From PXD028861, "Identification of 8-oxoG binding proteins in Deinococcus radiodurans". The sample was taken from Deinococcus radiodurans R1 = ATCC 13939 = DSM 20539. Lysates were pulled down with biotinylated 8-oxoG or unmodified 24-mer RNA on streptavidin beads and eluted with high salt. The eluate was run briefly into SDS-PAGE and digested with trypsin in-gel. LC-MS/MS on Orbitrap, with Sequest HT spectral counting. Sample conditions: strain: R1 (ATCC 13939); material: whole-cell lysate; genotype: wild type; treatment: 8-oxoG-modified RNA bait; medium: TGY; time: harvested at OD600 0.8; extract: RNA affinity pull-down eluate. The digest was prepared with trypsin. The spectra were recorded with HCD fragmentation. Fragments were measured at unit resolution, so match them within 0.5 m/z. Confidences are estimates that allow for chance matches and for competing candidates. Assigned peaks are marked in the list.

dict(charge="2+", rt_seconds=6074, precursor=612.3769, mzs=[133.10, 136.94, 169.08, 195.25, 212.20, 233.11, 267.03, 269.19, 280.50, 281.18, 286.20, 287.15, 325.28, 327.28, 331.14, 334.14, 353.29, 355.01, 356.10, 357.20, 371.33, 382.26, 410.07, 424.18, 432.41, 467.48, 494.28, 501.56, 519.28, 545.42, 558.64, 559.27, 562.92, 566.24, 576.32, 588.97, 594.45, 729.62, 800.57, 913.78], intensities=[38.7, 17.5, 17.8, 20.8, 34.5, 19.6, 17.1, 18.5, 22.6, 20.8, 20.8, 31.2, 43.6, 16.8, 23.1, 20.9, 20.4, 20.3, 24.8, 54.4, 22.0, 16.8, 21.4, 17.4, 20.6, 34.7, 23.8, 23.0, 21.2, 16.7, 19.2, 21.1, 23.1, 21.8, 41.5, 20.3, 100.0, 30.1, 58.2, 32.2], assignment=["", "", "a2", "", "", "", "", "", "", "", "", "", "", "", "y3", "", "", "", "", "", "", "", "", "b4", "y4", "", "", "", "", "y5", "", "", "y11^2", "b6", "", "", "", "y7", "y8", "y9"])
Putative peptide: VPNLAALLTVGR (99%)
Chemical formula: C55H98N16O15; Calculated monoisotopic mass: 1222.7398 Da; Precursor error: -0.4 ppm; Intensity explained: 24%; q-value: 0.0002; Residues whose order the peaks leave open: P2-N3, V10-R12